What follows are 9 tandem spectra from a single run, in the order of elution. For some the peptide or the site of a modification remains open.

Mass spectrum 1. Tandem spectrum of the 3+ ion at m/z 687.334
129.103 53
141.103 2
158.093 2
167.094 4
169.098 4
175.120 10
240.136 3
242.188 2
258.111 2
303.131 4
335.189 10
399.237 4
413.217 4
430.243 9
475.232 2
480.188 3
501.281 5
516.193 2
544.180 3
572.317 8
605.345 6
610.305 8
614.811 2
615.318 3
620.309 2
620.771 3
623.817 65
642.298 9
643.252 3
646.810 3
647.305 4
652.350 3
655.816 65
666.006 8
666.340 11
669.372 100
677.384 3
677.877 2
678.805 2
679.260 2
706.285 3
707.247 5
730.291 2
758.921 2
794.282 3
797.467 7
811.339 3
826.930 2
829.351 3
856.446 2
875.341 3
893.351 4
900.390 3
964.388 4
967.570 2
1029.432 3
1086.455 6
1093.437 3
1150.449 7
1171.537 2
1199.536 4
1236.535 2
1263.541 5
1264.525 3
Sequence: SDM(+15.99)H(+57.02)YSVAEGLKPAAPSAR
ID confidence: outside chance
Runners-up: (+57.02)-SDM(+15.99)HYSVAEGLKPAAPSAR (outside chance); SD(+57.02)M(+15.99)HYSVAEGLKPAAPSAR (outside chance)
Observed mass: 2058.980 Da
Explained peaks (best match): 158.093 [y1-NH3]; 175.120 [y1]; 240.136 [int(PAA)]; 258.111 [int(AEG)]; 335.189 [y7²⁺]; 399.237 [y8²⁺]; 413.217 [y4-NH3]; 430.243 [y4]; 480.188 [b4-CH4SO]; 501.281 [y5]; 516.193 [a4]; 544.180 [b4]; 572.317 [y6]; 643.252 [b5-CH4SO]; 652.350 [y7-NH3]; 666.006 [p-CH4SO³⁺]; 666.340 [p-CH4SO³⁺ 13C]; 669.372 [y7]; 677.384 [y14²⁺]; 707.247 [b5]; 758.921 [y15²⁺]; 794.282 [b6]; 797.467 [y8]; 829.351 [b7-CH4SO]; 875.341 [b7-H2O]; 893.351 [b7]; 900.390 [b8-CH4SO]; 964.388 [b8]; 967.570 [y10]; 1029.432 [b9-CH4SO]; 1086.455 [b10-CH4SO]; 1093.437 [b9]; 1150.449 [b10]; 1199.536 [b11-CH4SO]; 1263.541 [b11]

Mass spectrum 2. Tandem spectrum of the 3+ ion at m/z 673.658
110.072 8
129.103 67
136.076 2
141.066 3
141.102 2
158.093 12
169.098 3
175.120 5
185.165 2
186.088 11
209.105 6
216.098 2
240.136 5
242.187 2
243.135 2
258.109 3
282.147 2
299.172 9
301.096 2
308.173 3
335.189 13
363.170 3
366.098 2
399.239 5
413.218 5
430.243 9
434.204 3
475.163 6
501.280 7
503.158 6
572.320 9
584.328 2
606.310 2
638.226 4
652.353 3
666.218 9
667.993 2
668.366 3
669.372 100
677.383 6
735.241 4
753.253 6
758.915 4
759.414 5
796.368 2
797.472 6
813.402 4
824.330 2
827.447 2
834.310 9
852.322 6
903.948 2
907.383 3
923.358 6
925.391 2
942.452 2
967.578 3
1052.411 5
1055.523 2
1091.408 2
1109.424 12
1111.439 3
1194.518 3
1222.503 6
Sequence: SDM(+31.99)HYSVAEGLKPAAPSAR
ID confidence: probable
Runners-up: -
Cleavages seen: 15 of 18
Organism: Homo sapiens
Observed mass: 2017.952 Da
Residues the ladder does not order: S1-D2, P16-A18
Explained peaks: 110.072 [immonium H]; 136.076 [immonium Y]; 141.102 [int(PA-CO)]; 158.093 [y1-NH3]; 169.098 [int(PA)]; 175.120 [y1]; 240.136 [int(PAA)]; 242.187 [int(LK)]; 258.109 [int(AEG)]; 301.096 [int(M(+31.99)H)]; 335.189 [y7²⁺]; 366.098 [b3]; 399.239 [y8²⁺]; 413.218 [y4-NH3]; 430.243 [y4]; 475.163 [a4]; 501.280 [y5]; 503.158 [b4]; 572.320 [y6]; 584.328 [y12²⁺]; 606.310 [y17³⁺]; 638.226 [a5]; 652.353 [y7-NH3]; 666.218 [b5]; 667.993 [p-NH3³⁺]; 668.366 [y14-H2O²⁺]; 669.372 [y7]; 677.383 [y14²⁺]; 735.241 [b6-H2O]; 753.253 [b6]; 758.915 [y15²⁺]; 759.414 [y15²⁺ 13C]; 797.472 [y8]; 824.330 [a7]; 827.447 [y16²⁺]; 834.310 [b7-H2O]; 852.322 [b7]; 923.358 [b8]; 967.578 [y10]; 1052.411 [b9]; 1091.408 [b10-H2O]; 1109.424 [b10]; 1194.518 [a11]; 1222.503 [b11]

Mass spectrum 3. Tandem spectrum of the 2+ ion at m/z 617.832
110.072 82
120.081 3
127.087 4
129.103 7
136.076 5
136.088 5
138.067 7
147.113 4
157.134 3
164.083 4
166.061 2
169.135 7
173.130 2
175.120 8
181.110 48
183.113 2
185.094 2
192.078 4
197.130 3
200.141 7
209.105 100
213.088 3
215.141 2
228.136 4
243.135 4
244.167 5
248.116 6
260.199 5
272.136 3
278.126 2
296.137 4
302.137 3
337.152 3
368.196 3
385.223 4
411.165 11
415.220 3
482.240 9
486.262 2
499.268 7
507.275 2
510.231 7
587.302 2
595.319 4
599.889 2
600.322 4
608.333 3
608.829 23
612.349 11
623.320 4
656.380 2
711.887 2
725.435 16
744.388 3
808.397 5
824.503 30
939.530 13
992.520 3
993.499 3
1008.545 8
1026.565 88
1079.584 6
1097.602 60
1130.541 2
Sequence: HASDVLLNLN(-17.03)R
ID confidence: favoured
Runners-up: -
Observed mass: 1233.649 Da
Explained peaks: 110.072 [immonium H]; 175.120 [y1]; 181.110 [a2]; 200.141 [int(LN-CO)]; 209.105 [b2]; 228.136 [int(LN)]; 272.136 [y2]; 278.126 [b3-H2O]; 296.137 [b3]; 302.137 [int(SDV)]; 368.196 [y3-NH3]; 385.223 [y3]; 411.165 [b4]; 415.220 [int(SDVL)]; 482.240 [y4-NH3]; 499.268 [y4]; 510.231 [b5]; 595.319 [y5-NH3]; 608.829 [p-H2O²⁺]; 612.349 [y5]; 623.320 [b6]; 725.435 [y6]; 824.503 [y7]; 939.530 [y8]; 1008.545 [y9-H2O]; 1026.565 [y9]; 1079.584 [y10-H2O]; 1097.602 [y10]

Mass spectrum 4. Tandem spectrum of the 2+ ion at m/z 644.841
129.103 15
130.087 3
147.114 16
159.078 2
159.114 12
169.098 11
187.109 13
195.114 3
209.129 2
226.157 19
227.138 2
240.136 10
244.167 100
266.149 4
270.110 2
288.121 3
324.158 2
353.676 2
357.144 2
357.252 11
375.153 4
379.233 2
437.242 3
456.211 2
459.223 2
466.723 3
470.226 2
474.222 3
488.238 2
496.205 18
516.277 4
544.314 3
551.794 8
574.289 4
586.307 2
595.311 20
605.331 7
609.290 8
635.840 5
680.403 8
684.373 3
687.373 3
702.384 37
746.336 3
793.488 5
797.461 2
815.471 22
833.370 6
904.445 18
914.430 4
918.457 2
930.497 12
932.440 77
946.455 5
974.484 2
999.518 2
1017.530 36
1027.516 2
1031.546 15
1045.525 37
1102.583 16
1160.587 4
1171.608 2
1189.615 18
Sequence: VSATDLPPELPK, carrying a sodium ion in place of a proton (+21.982 Da) at an undetermined site
ID confidence: probable
Runners-up: -
Organism: Homo sapiens
Observed mass: 1287.667 Da
Explained peaks: 129.103 [y1-H2O]; 130.087 [y1-NH3]; 147.114 [y1]; 159.078 [int(SA)]; 159.114 [a2]; 169.098 [b2-H2O]; 187.109 [b2]; 195.114 [int(PP)]; 226.157 [y2-H2O]; 227.138 [y2-NH3]; 240.136 [b3-H2O]; 244.167 [y2]; 324.158 [int(PPE)]; 357.252 [y3]; 437.242 [int(LPPE)]; 496.205 [b5]; 516.277 [y9²⁺]; 551.794 [y10²⁺]; 586.307 [y11-H2O²⁺]; 595.311 [y11²⁺]; 609.290 [b6]; 635.840 [p-H2O²⁺]; 680.403 [y6]; 793.488 [y7]; 904.445 [a9]; 914.430 [b9-H2O]; 930.497 [y8]; 932.440 [b9]; 1017.530 [a10]; 1027.516 [b10-H2O]; 1031.546 [y9]; 1045.525 [b10]; 1102.583 [y10]; 1171.608 [y11-H2O]; 1189.615 [y11]

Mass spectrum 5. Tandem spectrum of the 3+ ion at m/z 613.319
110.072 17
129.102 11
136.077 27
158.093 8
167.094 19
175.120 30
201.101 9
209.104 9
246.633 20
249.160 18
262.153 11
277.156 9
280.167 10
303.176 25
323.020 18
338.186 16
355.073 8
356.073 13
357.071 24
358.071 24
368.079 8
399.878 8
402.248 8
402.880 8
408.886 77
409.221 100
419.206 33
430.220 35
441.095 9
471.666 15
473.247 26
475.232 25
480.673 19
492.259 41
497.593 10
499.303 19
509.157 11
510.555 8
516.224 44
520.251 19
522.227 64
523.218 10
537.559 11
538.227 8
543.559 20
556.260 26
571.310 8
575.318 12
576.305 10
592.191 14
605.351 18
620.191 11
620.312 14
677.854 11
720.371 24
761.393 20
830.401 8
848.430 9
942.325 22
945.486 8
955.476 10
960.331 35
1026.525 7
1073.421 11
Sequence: LYAHEVVAH(+57.02)WIAESR
ID confidence: uncertain
Runners-up: -
Observed mass: 1836.935 Da
Explained peaks: 110.072 [immonium H]; 136.077 [immonium Y]; 158.093 [y1-NH3]; 175.120 [y1]; 249.160 [a2]; 262.153 [y2]; 277.156 [b2]; 497.593 [y12³⁺]; 575.318 [y5]; 761.393 [y6]; 955.476 [y7]; 1026.525 [y8]

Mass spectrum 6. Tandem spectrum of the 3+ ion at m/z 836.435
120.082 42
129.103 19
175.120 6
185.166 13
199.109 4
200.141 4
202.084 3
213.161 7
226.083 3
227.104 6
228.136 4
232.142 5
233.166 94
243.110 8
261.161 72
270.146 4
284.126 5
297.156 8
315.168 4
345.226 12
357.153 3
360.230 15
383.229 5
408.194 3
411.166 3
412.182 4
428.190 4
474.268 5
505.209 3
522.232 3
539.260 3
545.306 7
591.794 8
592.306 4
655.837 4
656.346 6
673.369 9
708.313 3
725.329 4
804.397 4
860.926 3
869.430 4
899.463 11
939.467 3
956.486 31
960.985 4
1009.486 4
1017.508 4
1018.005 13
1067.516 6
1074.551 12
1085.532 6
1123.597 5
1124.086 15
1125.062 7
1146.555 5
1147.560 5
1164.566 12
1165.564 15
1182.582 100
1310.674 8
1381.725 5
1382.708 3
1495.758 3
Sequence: FIVLNSLN(-17.03)QNAKPEGPEQAELGR
ID confidence: uncertain
Runners-up: FIVLNSLNQN(-17.03)AKPEGPEQAELGR (outside chance); FIVLN(-17.03)SLNQNAKPEGPEQAELGR (outside chance); FIVLNSLNQ(-17.03)NAKPEGPEQAELGR (outside chance)
Observed mass: 2506.283 Da
Explained peaks (best match): 120.082 [immonium F]; 175.120 [y1]; 185.166 [int(IV-CO)]; 199.109 [int(PE-CO)]; 200.141 [int(AK)]; 202.084 [int(NS)]; 213.161 [int(IV)]; 226.083 [int(N(-17.03)Q)]; 227.104 [int(PE)]; 228.136 [int(LN)]; 232.142 [y2]; 233.166 [a2]; 243.110 [int(QN)]; 261.161 [b2]; 284.126 [int(PEG)]; 297.156 [int(LNS-H2O)]; 315.168 [int(LNS)]; 345.226 [y3]; 360.230 [b3]; 411.166 [int(N(-17.03)QNA)]; 412.182 [int(NSLN(-17.03))]; 474.268 [y4]; 545.306 [y5]; 591.794 [y11²⁺]; 655.837 [y12²⁺]; 656.346 [y6-NH3]; 673.369 [y6]; 860.926 [y16²⁺]; 899.463 [y8]; 939.467 [y9-NH3]; 956.486 [y9]; 960.985 [y18²⁺]; 1009.486 [y19-NH3²⁺]; 1017.508 [b19²⁺]; 1018.005 [y19²⁺]; 1067.516 [y10-H2O]; 1074.551 [y20²⁺]; 1085.532 [y10]; 1124.086 [y21²⁺]; 1164.566 [y11-H2O]; 1165.564 [y11-NH3]; 1182.582 [y11]; 1310.674 [y12]; 1381.725 [y13]; 1495.758 [y14]

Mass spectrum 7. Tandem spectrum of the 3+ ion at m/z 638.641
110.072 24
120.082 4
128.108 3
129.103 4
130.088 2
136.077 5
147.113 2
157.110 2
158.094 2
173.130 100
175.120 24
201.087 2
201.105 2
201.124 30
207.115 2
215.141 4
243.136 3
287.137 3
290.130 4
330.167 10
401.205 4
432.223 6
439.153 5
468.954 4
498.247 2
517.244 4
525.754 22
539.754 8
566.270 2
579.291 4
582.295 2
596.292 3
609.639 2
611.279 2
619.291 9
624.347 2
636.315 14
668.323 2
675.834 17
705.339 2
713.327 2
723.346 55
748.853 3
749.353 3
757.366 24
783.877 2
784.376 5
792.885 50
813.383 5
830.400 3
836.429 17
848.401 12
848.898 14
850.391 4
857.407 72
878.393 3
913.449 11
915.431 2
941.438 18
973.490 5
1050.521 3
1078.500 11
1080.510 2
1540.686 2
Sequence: none found
Observed mass: 1912.901 Da

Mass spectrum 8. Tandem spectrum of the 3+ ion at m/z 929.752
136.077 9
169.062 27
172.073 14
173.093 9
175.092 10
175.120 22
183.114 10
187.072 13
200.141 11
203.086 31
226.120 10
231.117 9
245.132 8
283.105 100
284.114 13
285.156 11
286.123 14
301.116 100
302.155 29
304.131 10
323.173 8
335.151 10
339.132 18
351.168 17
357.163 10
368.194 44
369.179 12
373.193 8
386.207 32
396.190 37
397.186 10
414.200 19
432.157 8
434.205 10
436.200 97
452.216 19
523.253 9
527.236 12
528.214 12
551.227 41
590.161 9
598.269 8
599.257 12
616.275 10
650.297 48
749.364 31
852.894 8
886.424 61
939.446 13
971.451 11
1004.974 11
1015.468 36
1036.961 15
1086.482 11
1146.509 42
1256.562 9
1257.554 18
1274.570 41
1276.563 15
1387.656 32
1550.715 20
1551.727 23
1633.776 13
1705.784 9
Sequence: EGNIMAVM(+15.99)ATAMYLQMEHVVDTC(+57.02)R as its M+1 isotope
ID confidence: uncertain
Runners-up: EGNIMAVMATAM(+15.99)YLQMEHVVDTC(+57.02)R as its M+1 isotope (uncertain)
Organism: Homo sapiens
Observed mass: 2786.234 Da (M+1 peak)
Explained peaks (best match): 136.077 [immonium Y]; 169.062 [b2-H2O]; 172.073 [int(GN)]; 173.093 [int(AT)]; 175.092 [int(MA-CO)]; 175.120 [y1]; 187.072 [b2]; 203.086 [int(MA)]; 245.132 [int(IM)]; 283.105 [b3-H2O]; 285.156 [int(GNI)]; 286.123 [int(TAM-H2O)]; 301.116 [b3]; 302.155 [int(MAV)]; 304.131 [int(TAM)]; 335.151 [y2]; 373.193 [int(LQM)]; 386.207 [a4]; 396.190 [b4-H2O]; 414.200 [b4]; 436.200 [y3]; 527.236 [b5-H2O]; 528.214 [b5-NH3]; 551.227 [y4]; 598.269 [b6-H2O]; 599.257 [b6-NH3]; 616.275 [b6]; 650.297 [y5]; 749.364 [y6]; 886.424 [y7]; 1015.468 [y8]; 1146.509 [y9]; 1256.562 [y10-H2O]; 1274.570 [y10]; 1387.656 [y11]; 1550.715 [y12]; 1551.727 [y12 13C]

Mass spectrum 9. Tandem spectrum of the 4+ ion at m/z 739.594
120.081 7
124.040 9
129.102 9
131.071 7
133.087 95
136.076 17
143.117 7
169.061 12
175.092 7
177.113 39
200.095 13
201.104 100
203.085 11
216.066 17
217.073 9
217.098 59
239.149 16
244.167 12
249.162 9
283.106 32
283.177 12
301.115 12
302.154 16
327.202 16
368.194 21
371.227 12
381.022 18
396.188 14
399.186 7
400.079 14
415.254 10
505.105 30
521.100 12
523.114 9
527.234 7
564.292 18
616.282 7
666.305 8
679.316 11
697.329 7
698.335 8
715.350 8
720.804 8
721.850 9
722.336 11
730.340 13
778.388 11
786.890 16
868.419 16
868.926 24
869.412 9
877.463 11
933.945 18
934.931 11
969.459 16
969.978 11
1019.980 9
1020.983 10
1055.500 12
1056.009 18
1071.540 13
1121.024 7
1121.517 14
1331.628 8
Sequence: EGNIMAVMATAMYLQMEH(+57.02)VVDTC(+57.02)RK
ID confidence: probable
Runners-up: -
Cleavages seen: 16 of 24
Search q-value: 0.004
Organism: Homo sapiens
Observed mass: 2954.347 Da
Residues the ladder does not order: E1-N3, I4-A6, M16-E17, T22-K25
Explained peaks: 129.102 [y1-H2O]; 136.076 [immonium Y]; 169.061 [b2-H2O]; 283.106 [b3-H2O]; 301.115 [b3]; 302.154 [int(MAV)]; 396.188 [b4-H2O]; 527.234 [b5-H2O]; 564.292 [y4]; 616.282 [b6]; 666.305 [y10²⁺]; 679.316 [y5]; 697.329 [b7-H2O]; 715.350 [b7]; 730.340 [y11²⁺]; 778.388 [y6]; 786.890 [y12²⁺]; 868.419 [y13²⁺]; 868.926 [y13²⁺ 13C]; 877.463 [y7]; 933.945 [y14²⁺]; 969.459 [y15²⁺]; 1019.980 [y16²⁺]; 1055.500 [y17²⁺]; 1056.009 [y17²⁺ 13C]; 1071.540 [y8]; 1121.024 [y18²⁺]; 1121.517 [y18²⁺ 13C]; 1331.628 [y10]

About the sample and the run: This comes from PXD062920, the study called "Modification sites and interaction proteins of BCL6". Taxonomy: Homo sapiens. Sample details: material: BCL6 immunocomplex gel band; extract: BCL6 immunoprecipitation, in-gel trypsin digest; treatment: bait: BCL6. Protease for the digest: trypsin. The peptide ions were fragmented by HCD; the mass spectrometer was Orbitrap Fusion Lumos.